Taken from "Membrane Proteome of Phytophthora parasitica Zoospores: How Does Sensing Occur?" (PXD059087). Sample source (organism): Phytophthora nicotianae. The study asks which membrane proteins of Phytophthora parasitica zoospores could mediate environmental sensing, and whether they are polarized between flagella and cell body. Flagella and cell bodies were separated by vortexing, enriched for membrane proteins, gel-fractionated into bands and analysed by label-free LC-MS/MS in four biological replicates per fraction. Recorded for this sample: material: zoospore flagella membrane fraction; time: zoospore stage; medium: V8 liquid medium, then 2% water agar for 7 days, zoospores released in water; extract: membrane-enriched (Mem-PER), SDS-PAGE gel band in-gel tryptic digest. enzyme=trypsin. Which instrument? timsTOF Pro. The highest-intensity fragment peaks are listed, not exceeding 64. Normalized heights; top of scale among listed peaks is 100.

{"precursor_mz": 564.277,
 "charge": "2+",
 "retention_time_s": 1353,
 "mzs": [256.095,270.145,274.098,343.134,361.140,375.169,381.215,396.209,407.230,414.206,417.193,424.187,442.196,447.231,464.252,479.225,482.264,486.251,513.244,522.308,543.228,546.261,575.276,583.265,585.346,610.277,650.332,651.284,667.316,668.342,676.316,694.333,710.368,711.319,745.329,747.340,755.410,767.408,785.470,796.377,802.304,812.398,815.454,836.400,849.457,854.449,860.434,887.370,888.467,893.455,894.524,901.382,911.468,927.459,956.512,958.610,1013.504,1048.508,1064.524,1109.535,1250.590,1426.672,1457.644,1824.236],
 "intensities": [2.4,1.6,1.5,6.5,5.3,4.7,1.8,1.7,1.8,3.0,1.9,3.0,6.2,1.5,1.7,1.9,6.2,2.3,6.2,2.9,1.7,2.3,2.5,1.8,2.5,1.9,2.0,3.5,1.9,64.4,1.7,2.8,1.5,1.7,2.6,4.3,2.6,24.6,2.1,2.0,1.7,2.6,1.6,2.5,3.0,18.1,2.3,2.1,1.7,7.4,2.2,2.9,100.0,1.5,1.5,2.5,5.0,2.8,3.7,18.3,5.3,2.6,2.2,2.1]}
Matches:
1) DTGSVWTYAK, 99%
Mods: none; Formula: C51H74N12O17; Matched intensity: 63%; Bond coverage: 6 of 9
Labelled peaks:
911.468  y8
668.342  y5
767.408  y6
854.449  y7
893.455  y8-18
442.196  b5-18
482.264  y4
361.140  b4
747.340  b7
256.095  b3-18
650.332  y5-18
381.215  y3
464.252  y4-18
274.098  b3
447.231  y8-18^2+